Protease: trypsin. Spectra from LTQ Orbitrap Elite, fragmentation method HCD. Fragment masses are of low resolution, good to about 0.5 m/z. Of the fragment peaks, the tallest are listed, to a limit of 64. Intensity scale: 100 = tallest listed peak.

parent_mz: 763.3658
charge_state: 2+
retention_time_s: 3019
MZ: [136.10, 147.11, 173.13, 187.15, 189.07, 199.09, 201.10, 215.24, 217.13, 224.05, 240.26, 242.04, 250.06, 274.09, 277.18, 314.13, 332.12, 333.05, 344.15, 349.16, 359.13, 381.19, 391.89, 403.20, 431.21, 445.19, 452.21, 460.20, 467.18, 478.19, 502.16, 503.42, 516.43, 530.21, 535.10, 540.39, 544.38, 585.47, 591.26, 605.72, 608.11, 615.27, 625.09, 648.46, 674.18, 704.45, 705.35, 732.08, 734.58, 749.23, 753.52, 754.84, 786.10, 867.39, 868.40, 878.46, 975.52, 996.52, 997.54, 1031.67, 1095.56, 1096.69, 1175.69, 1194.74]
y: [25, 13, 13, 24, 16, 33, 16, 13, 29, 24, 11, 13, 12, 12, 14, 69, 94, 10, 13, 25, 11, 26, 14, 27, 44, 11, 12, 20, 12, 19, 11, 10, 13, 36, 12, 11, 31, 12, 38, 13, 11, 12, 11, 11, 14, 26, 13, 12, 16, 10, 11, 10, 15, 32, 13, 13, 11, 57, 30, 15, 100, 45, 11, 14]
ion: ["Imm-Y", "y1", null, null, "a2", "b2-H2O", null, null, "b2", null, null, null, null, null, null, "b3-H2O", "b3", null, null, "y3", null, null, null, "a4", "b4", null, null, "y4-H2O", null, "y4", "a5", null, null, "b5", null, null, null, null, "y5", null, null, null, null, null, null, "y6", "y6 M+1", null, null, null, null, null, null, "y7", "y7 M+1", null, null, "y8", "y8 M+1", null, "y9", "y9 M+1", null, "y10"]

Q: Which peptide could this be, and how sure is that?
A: DTDVVEYIIESDK (0.99)

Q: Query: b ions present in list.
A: b2, b3, b4 and b5.

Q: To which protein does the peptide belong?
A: ABC transporter related (Ccel_0295, B8I5A2, Ruminiclostridium cellulolyticum), residues 259 to 271.